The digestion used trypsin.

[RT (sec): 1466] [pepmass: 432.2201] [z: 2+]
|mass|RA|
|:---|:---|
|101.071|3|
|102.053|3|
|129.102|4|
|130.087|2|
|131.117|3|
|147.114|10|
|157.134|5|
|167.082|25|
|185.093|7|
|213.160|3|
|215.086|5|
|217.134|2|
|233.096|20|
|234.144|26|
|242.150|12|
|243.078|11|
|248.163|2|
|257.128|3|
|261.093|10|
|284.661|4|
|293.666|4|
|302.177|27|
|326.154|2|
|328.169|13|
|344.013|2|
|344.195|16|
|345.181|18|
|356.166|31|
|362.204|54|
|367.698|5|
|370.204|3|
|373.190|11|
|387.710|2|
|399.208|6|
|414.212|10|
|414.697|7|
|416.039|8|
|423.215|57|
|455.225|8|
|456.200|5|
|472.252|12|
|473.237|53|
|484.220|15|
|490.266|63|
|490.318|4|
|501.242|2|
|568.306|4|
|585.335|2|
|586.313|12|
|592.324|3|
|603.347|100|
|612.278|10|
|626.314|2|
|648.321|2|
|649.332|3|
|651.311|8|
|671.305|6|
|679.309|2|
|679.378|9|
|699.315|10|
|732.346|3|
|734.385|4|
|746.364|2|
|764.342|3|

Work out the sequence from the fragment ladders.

The precursor appears at m/z 432.2201 with charge 2+; its neutral mass is 862.426 Da.

With water plus a proton (19.018) as the starting point, the y ladder from the C-terminus reads:
y1 147.114: +128.096 = K
y2 234.144: +87.030 = S
y3 362.204: +128.060 = Q
y4 490.266: +128.062 = Q
y5 603.347: +113.081 = L/I
y6 734.385: +131.038 = M
The whole peptide (MH+) lies 129.05 above the last y ion, matching E

EMLQQSK matches; calculated mass 862.422 Da. Caveat: nothing in these steps tells L from I.

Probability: 0.99
Peak annotations:
mz,ion
603.347,y5
490.266,y4
423.215,precursor-H2O++
362.204,y3
473.237,y4-NH3
356.166,b3-H2O
302.177,y5++
234.144,y2
233.096,a2
345.181,y3-NH3
344.195,y3-H2O
484.220,b4-H2O
242.150,internal LQ
586.313,y5-NH3
472.252,y4-H2O
373.190,internal MLQ
243.078,b2-H2O
147.114,y1
612.278,b5-H2O
261.093,b2
699.315,b6-H2O
367.698,y6++
293.666,y5-NH3++
734.385,y6
129.102,y1-H2O
102.053,a1
101.071,immonium Q
130.087,y1-NH3
585.335,y5-H2O